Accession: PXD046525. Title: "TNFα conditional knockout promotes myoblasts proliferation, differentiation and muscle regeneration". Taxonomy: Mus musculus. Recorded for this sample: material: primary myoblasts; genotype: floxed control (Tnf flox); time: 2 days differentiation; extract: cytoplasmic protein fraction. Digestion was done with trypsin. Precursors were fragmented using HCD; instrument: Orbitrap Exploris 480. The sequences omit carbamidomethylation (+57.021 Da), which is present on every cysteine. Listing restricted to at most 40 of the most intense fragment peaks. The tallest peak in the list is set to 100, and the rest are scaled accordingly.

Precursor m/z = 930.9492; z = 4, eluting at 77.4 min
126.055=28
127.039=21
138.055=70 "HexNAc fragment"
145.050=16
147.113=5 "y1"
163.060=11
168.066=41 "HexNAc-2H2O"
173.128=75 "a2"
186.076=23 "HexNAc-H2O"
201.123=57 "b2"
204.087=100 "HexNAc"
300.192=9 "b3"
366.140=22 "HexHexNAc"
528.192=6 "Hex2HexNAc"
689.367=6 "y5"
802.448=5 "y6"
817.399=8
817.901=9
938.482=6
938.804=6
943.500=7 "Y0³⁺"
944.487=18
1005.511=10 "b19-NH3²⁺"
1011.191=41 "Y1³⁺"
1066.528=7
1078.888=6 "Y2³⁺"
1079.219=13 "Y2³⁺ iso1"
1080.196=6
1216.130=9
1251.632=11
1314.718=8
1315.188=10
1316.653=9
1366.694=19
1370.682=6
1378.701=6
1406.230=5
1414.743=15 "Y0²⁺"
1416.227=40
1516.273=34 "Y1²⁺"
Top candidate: TVVTEAGNLLKDN[Glycan:HexNAc2Hex3]ATQEEILHYLEK [90%]
Theoretical neutral mass: 3719.7776 Da; Error: -2.7 ppm; Matched intensity: 68%; Backbone bonds with an ion: 5 of 24; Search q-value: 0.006; Source protein: Prosaposin (Psap, Q61207); Location: 68-92; Observed mass: 3719.768 Da; Stretches of unproven order: T1-V2, T4-I19, H21-E24